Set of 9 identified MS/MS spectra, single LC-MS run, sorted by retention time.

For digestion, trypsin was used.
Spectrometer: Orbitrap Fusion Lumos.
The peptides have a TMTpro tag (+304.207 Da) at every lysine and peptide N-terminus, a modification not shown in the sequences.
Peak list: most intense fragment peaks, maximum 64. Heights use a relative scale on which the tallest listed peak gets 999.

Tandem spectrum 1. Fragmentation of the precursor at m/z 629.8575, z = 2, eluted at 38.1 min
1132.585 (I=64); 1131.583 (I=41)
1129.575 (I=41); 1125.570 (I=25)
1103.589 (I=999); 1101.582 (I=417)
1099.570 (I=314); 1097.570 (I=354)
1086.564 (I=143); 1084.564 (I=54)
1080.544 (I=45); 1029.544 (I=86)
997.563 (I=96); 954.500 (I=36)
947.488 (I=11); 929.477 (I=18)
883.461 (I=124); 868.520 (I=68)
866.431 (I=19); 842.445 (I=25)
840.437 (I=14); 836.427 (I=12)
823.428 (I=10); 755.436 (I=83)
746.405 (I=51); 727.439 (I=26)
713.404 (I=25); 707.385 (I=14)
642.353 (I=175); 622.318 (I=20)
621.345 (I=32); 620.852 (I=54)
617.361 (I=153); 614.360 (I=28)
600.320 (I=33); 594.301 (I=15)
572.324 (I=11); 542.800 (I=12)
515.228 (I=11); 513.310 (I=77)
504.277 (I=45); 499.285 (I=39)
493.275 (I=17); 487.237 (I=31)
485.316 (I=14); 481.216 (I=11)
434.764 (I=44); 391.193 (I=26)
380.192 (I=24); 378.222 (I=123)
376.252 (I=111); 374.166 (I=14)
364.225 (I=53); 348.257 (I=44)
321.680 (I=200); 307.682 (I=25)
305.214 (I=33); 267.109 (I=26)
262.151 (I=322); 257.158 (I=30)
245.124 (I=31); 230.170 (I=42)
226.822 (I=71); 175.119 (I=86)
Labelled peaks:
m/z 175.119: y1 +R
m/z 262.151: y2 +S
m/z 391.193: y3 +E
m/z 504.277: y4 +L
m/z 617.361: y5 +I
m/z 746.405: y6 +E
m/z 883.461: y7 +H
m/z 376.252: b1 +A
m/z 513.310: b2 +H
m/z 642.353: b3 +E
m/z 755.436: b4 +I
m/z 378.222: b4²⁺
m/z 868.520: b5 +L
m/z 434.764: b5²⁺
m/z 997.563: b6 +E
m/z 499.285: b6²⁺
m/z 542.800: b7²⁺ +S
m/z 245.124: y2-NH3
m/z 374.166: y3-NH3
m/z 866.431: y7-NH3
m/z 348.257: a1
m/z 485.316: a2
m/z 614.360: a3
m/z 727.439: a4
m/z 620.852: p-H2O²⁺
m/z 621.345: p-NH3²⁺
m/z 380.192: int(HEI)
m/z 493.275: int(HEIL)
m/z 305.214: cleaved tag
First choice: AHEILESR, very strong

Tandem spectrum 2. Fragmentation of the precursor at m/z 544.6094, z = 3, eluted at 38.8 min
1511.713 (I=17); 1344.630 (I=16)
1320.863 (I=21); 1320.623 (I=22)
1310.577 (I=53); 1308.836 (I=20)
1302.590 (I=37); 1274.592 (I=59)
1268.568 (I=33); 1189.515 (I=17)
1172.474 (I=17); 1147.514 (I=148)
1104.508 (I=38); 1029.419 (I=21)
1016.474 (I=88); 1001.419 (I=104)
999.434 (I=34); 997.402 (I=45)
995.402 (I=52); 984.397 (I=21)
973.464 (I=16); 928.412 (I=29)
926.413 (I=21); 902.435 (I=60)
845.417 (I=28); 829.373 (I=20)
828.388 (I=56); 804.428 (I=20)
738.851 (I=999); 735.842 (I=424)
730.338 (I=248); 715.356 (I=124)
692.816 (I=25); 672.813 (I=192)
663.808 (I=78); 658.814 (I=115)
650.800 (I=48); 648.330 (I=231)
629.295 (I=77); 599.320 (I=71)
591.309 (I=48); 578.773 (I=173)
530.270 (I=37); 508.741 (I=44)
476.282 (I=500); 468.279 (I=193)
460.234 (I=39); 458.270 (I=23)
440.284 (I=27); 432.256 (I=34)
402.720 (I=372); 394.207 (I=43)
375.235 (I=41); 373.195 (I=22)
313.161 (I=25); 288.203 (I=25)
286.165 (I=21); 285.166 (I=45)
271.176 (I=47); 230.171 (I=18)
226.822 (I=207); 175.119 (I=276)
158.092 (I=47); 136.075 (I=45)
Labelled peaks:
m/z 175.119: y1 +R
m/z 288.203: y2 +I
m/z 375.235: y3 +S
m/z 476.282: y4 +T
m/z 591.309: y5 +D
m/z 648.330: y6 +G
m/z 804.428: y7 +R
m/z 402.720: y7²⁺
m/z 460.234: y8²⁺ +D
m/z 468.279: b1 +Y
m/z 599.320: b2 +M
m/z 828.388: b4 +ND
m/z 578.773: b7²⁺ +RGD
m/z 629.295: b8²⁺ +T
m/z 672.813: b9²⁺ +S
m/z 158.092: y1-NH3
m/z 271.176: y2-NH3
m/z 458.270: y4-H2O
m/z 394.207: y7-NH3²⁺
m/z 902.435: y8-NH3
m/z 1016.474: y9-NH3
m/z 508.741: y9-NH3²⁺
m/z 1147.514: y10-NH3
m/z 663.808: b9-H2O²⁺
m/z 440.284: a1
m/z 136.075: imm. Y
First choice: YMNDRGDTSIR, very strong

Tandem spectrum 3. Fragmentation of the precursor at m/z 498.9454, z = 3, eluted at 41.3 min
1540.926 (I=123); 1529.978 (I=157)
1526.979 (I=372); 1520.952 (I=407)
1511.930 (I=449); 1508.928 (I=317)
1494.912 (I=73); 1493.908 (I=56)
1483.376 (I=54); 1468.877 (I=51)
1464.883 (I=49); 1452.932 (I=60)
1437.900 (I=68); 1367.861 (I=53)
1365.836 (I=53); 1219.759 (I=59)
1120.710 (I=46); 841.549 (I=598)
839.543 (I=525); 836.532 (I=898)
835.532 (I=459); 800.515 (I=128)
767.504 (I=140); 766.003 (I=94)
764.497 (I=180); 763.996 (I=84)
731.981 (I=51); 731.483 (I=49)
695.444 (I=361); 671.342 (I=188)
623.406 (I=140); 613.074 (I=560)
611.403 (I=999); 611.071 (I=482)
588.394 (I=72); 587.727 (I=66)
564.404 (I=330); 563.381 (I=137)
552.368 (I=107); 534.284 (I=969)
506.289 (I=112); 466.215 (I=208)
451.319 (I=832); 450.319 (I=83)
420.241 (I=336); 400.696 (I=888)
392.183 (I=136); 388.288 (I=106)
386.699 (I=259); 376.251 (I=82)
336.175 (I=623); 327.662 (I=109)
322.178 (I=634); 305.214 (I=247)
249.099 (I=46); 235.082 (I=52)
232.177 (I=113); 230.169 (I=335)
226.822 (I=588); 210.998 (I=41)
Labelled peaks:
m/z 451.319: y1 +K
m/z 564.404: y2 +I
m/z 695.444: y3 +M
m/z 420.241: b1 +D
m/z 534.284: b2 +N
m/z 671.342: b3 +H
m/z 336.175: b3²⁺
m/z 400.696: b4²⁺ +E
m/z 466.215: b5²⁺ +M
m/z 327.662: b3-NH3²⁺
m/z 392.183: b4-NH3²⁺
m/z 506.289: a2
m/z 305.214: cleaved tag
First choice: DNHEMIK, very strong

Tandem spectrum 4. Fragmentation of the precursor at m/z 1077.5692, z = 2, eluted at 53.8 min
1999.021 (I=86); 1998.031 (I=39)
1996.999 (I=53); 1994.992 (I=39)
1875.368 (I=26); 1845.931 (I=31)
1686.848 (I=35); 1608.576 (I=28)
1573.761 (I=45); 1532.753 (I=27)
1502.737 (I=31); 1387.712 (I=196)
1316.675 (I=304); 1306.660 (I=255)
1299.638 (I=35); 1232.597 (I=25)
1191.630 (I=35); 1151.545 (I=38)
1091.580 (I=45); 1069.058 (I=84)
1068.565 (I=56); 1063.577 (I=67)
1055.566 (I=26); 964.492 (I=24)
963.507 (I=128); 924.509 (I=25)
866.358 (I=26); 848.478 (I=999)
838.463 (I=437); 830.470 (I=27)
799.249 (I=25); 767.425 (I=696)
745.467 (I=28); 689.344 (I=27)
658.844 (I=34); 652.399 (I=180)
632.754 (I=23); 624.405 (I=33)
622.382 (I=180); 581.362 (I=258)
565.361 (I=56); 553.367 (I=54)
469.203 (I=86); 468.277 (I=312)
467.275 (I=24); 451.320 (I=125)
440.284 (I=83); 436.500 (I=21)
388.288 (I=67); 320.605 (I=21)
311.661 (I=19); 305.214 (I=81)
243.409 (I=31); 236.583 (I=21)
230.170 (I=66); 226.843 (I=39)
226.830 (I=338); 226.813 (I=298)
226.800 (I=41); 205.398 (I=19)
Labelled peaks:
m/z 451.320: y1 +K
m/z 565.361: y2 +N
m/z 622.382: y3 +G
m/z 848.478: y5 +PE
m/z 963.507: y6 +D
m/z 1316.675: y9 +PQQ
m/z 658.844: y9²⁺
m/z 1387.712: y10 +A
m/z 1502.737: y11 +D
m/z 1686.848: y13 +LA
m/z 468.277: b1 +Y
m/z 581.362: b2 +L
m/z 652.399: b3 +A
m/z 767.425: b4 +D
m/z 838.463: b5 +A
m/z 1063.577: b7 +PQ
m/z 1191.630: b8 +Q
m/z 1306.660: b9 +D
m/z 1532.753: b11 +PE
m/z 830.470: y5-H2O
m/z 1299.638: y9-NH3
m/z 440.284: a1
m/z 553.367: a2
m/z 624.405: a3
m/z 1068.565: p-H2O²⁺
m/z 1069.058: p-NH3²⁺
m/z 469.203: int(PQQD)
m/z 305.214: cleaved tag
First choice: YLADAPQQDPEGNK, very strong

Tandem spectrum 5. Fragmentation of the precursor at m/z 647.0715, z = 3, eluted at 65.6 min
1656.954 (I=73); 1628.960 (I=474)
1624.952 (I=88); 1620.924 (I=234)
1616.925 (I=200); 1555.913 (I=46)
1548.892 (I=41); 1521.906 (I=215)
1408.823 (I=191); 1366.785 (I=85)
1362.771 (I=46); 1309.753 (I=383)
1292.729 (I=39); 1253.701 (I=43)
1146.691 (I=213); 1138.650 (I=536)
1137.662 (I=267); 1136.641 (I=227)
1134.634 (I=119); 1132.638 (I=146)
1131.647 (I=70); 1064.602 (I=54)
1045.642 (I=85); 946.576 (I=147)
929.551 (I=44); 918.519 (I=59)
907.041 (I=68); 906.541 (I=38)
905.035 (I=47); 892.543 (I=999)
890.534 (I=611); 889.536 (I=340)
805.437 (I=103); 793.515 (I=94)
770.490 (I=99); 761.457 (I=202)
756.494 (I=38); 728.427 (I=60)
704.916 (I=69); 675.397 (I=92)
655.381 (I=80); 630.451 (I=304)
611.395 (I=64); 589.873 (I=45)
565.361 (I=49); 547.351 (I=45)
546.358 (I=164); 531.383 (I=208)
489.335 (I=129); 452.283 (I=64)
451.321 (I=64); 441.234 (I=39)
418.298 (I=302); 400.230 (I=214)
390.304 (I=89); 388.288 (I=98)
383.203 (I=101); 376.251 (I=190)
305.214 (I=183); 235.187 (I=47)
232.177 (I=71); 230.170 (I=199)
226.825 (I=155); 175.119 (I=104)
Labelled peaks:
m/z 175.119: y1 +R
m/z 400.230: y3 +PQ
m/z 946.576: y5 +NK
m/z 1045.642: y6 +V
m/z 1146.691: y7 +T
m/z 1309.753: y8 +Y
m/z 655.381: y8²⁺
m/z 1408.823: y9 +V
m/z 704.916: y9²⁺
m/z 1521.906: y10 +L
m/z 761.457: y10²⁺
m/z 418.298: b1 +I
m/z 531.383: b2 +L
m/z 630.451: b3 +V
m/z 793.515: b4 +Y
m/z 770.490: b8²⁺
m/z 383.203: y3-NH3
m/z 929.551: y5-NH3
m/z 1292.729: y8-NH3
m/z 390.304: a1
m/z 305.214: cleaved tag
First choice: ILVYTVNKPQR, very strong

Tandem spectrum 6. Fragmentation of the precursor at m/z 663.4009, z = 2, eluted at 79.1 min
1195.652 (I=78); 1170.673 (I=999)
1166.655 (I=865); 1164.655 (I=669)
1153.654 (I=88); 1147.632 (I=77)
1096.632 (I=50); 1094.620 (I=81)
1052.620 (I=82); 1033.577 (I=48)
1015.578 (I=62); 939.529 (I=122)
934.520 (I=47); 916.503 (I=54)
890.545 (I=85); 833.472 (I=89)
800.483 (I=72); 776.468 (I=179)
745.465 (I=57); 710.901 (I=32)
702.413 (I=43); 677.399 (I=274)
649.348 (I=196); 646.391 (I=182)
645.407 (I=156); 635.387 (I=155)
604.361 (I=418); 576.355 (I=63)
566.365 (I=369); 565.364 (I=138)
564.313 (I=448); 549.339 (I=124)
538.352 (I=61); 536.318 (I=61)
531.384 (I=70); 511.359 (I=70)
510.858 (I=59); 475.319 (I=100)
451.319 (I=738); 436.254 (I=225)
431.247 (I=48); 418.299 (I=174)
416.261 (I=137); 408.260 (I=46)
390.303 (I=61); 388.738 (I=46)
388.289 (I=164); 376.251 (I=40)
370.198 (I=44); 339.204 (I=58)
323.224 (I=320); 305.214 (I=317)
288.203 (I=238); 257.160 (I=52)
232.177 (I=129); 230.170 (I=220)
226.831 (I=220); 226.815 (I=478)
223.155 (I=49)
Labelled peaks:
m/z 890.545: y7
m/z 436.254: b1 +M
m/z 549.339: b2 +L
m/z 677.399: b3 +Q
m/z 776.468: b4 +V
m/z 939.529: b5 +Y
m/z 1052.620: b6 +L
m/z 257.160: y2-NH3
m/z 408.260: a1
m/z 305.214: cleaved tag
First choice: MLQVYLVR, strong

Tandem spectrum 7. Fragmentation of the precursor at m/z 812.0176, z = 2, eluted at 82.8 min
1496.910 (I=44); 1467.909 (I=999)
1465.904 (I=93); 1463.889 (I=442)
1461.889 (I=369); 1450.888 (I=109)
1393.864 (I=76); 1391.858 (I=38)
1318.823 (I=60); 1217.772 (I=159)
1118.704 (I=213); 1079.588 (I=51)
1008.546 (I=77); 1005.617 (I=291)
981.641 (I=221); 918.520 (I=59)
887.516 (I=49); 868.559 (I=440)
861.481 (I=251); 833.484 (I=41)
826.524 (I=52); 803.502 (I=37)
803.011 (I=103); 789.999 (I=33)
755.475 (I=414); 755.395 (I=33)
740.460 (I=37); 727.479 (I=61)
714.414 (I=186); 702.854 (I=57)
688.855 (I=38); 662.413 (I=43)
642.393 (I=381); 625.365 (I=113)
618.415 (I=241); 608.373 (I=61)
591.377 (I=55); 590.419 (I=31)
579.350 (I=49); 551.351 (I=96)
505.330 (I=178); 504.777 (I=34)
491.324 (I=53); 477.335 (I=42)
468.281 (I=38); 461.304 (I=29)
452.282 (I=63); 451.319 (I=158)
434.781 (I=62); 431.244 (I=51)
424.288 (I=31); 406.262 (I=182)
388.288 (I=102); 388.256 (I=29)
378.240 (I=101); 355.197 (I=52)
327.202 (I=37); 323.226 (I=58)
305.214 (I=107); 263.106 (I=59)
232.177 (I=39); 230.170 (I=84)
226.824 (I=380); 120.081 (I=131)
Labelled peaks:
m/z 642.393: y6
m/z 378.240: y7²⁺ +I
m/z 434.781: y8²⁺ +L
m/z 1005.617: y9 +H
m/z 1118.704: y10 +L
m/z 1217.772: y11 +V
m/z 406.262: b1 +T
m/z 505.330: b2 +V
m/z 618.415: b3 +L
m/z 755.475: b4 +H
m/z 868.559: b5 +L
m/z 981.641: b6 +I
m/z 491.324: b6²⁺
m/z 625.365: y6-NH3
m/z 477.335: a2
m/z 590.419: a3
m/z 727.479: a4
m/z 803.011: p-H2O²⁺
m/z 803.502: p-NH3²⁺
m/z 355.197: int(IPSG)
m/z 468.281: int(PSGIL)
m/z 305.214: cleaved tag
First choice: TVLHLIPSGILR, very strong

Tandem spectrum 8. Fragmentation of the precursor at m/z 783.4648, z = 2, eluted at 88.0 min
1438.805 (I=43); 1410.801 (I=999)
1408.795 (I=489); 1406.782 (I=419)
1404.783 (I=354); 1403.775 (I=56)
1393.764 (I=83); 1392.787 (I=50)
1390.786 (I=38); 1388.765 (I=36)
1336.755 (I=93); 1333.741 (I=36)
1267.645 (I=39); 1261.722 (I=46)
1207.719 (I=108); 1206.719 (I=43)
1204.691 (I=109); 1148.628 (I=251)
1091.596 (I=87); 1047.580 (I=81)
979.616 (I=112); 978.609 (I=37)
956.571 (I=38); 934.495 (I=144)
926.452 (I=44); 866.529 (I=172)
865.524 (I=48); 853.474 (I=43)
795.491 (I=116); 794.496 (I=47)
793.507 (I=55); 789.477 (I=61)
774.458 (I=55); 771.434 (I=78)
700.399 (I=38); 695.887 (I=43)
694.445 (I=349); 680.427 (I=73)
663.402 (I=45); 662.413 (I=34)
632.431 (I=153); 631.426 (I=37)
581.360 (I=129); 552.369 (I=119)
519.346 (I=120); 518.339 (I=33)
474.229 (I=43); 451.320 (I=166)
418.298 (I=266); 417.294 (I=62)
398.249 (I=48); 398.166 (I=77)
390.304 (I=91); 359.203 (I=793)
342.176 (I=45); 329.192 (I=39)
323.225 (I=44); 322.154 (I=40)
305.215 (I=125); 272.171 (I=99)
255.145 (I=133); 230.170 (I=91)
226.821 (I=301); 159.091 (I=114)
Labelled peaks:
m/z 272.171: y2 +PR
m/z 359.203: y3 +S
m/z 474.229: y4 +D
m/z 700.399: y6 +LL
m/z 771.434: y7 +A
m/z 934.495: y8 +Y
m/z 1047.580: y9 +I
m/z 1148.628: y10 +T
m/z 418.298: b1 +L
m/z 519.346: b2 +T
m/z 632.431: b3 +I
m/z 795.491: b4 +Y
m/z 866.529: b5 +A
m/z 979.616: b6 +L
m/z 1207.719: b8 +LD
m/z 255.145: y2-NH3
m/z 342.176: y3-NH3
m/z 390.304: a1
m/z 774.458: p-H2O²⁺
m/z 305.215: cleaved tag
First choice: LTIYALLDSPR, very strong

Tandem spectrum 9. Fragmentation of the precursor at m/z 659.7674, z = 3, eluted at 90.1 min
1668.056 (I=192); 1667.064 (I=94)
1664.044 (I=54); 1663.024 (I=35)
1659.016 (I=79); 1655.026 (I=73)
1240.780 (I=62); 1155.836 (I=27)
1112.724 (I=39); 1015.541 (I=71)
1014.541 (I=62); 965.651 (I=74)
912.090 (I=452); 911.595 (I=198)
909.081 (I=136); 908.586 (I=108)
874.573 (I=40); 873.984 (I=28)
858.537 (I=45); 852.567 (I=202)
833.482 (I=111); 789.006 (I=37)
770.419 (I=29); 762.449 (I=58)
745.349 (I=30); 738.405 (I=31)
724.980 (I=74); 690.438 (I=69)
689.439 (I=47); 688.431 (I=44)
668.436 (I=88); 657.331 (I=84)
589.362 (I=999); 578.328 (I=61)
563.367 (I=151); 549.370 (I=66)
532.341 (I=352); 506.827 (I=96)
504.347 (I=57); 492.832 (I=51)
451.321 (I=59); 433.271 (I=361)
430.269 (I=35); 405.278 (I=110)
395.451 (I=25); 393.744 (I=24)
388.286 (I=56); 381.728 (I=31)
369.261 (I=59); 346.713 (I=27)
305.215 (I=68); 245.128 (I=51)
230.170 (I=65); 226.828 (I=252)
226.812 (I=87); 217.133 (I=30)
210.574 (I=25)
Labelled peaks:
m/z 852.567: y7
m/z 965.651: y8 +L
m/z 1112.724: y9 +F
m/z 1240.780: y10 +Q
m/z 369.261: b1²⁺ +K
m/z 506.827: b3²⁺ +QF
m/z 563.367: b4²⁺ +L
m/z 668.436: b6²⁺ +PL
m/z 724.980: b7²⁺ +I
m/z 789.006: b8²⁺ +Q
m/z 305.215: cleaved tag
First choice: KQFLPLIQLLR, strong